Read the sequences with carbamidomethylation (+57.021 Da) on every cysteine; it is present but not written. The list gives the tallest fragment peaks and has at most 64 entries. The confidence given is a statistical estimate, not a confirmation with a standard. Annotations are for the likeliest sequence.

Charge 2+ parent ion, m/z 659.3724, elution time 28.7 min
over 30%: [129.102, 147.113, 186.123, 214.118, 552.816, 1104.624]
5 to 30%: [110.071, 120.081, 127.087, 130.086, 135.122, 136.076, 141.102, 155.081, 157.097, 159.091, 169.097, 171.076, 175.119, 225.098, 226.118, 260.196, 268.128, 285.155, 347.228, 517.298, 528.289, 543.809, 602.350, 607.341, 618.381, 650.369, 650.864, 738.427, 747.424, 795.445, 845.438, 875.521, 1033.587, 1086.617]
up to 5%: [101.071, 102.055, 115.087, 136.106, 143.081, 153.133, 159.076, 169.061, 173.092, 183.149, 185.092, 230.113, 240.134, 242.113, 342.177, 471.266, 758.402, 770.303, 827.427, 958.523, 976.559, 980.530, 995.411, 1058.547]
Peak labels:
* 147.11 = y1
* 260.20 = y2
* 347.23 = y3
* 618.38 = y6
* 747.42 = y7
* 875.52 = y8
* 976.56 = y9
* 1033.59 = y10
* 517.30 = y10++
* 1104.62 = y11
* 552.82 = y11++
* 602.35 = y12++
* 214.12 = b2
* 285.16 = b3
* 342.18 = b4
* 1058.55 = b11
* 129.10 = y1-H2O
* 130.09 = y1-NH3
* 1086.62 = y11-H2O
* 543.81 = y11-H2O++
* 268.13 = b3-NH3
* 186.12 = a2
* 650.37 = prec-H2O++
* 650.86 = prec-NH3++
* 159.08 = internal GT
* 230.11 = internal AGT
* 102.06 = immonium E
Assignment: NVAGTKEGTLSIK (99%)
Modified residues: none; Mass error: +0.2 ppm; Bonds covered: 10 of 12; Protein match: Titin (Ttn, A2ASS6); Species: Mus musculus; Residues whose order the peaks leave open: G8-L10

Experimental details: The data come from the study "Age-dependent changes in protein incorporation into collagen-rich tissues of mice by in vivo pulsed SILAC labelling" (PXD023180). Sample: Mus musculus. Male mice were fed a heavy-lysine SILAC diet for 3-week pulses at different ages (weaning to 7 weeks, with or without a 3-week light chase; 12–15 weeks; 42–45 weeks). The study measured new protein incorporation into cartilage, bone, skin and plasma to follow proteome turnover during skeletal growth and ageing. Conditions of this sample: treatment: pulsed SILAC heavy lysine diet. Digestion protease: trypsin. The fragments were produced by HCD.